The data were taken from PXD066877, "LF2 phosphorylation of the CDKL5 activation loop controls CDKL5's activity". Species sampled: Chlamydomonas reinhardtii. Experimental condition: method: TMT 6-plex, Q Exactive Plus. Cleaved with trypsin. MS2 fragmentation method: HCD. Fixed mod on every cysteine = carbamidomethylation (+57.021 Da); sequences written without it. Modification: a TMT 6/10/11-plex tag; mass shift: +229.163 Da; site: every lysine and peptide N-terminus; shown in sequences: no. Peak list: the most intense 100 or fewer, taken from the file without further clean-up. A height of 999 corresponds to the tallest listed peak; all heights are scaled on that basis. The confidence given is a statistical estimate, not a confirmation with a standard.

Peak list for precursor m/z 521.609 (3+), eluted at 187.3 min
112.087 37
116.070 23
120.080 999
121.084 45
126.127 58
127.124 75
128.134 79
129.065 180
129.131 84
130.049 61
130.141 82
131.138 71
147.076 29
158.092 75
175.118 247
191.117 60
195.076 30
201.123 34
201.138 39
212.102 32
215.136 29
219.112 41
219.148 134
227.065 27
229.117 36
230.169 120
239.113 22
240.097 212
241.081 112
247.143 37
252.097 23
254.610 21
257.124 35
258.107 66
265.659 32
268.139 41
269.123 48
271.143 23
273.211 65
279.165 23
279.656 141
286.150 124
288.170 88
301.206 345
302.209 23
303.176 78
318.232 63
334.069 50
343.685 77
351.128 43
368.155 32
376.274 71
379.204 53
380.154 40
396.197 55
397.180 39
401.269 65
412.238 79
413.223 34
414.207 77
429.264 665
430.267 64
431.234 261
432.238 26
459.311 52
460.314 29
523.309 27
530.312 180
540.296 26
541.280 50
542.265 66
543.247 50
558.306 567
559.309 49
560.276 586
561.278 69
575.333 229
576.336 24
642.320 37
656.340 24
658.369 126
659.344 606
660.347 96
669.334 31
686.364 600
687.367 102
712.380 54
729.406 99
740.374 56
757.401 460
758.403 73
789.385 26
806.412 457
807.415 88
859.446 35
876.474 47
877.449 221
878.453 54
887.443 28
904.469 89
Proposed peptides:
  AQEQAFVEQQR: 99%
Mods: only the fixed ones | Chemical formula: C64[13C]4H108N19[15N]O22 | Calculated mass: 1561.8052 Da | Explained intensity: 83% | Bonds covered: 10 of 10 | Protein: Trichohyalin-plectin-homology domain-containing protein (CHLRE_02g078550v5, A0A2K3E0E3) | Position in protein: 136-146 | Observed mass: 1561.805 Da | Order not shown by the fragments: none
Annotation: 112.087 Imm-R-NH3, 120.080 Imm-F, 121.084 Imm-F M+1, 126.127 reporter ion, 127.124 reporter ion, 128.134 reporter ion, 129.131 reporter ion, 130.141 reporter ion, 131.138 reporter ion, 158.092 y1-NH3, 175.118 y1, 191.117 internal AF-CO, 201.123 internal VE-CO, 219.112 internal AF, 219.148 internal FV-CO, 229.117 internal VE, 230.169 intact tag, 240.097 internal QE-H2O, 247.143 internal FV, 257.124 internal QQ, 258.107 internal QE, 273.211 a1, 286.150 y2-NH3, 301.206 b1, 302.209 b1 M+1, 303.176 y2, 401.269 a2, 412.238 b2-NH3, 413.223 y3-H2O, 414.207 y3-NH3, 429.264 b2, 430.267 b2 M+1, 431.234 y3, 432.238 y3 M+1, 530.312 a3, 540.296 b3-H2O, 541.280 b3-NH3, 542.265 y4-H2O, 543.247 y4-NH3, 558.306 b3, 559.309 b3 M+1, 560.276 y4, 561.278 y4 M+1, 642.320 y5-NH3, 658.369 a4, 659.344 y5, 660.347 y5 M+1, 669.334 b4-NH3, 686.364 b4, 687.367 b4 M+1, 729.406 a5, 740.374 b5-NH3, 757.401 b5, 758.403 b5 M+1, 789.385 y6-NH3, 806.412 y6, 807.415 y6 M+1, 859.446 y7-H2O, 876.474 a6, 877.449 y7, 878.453 y7 M+1, 887.443 b6-NH3, 904.469 b6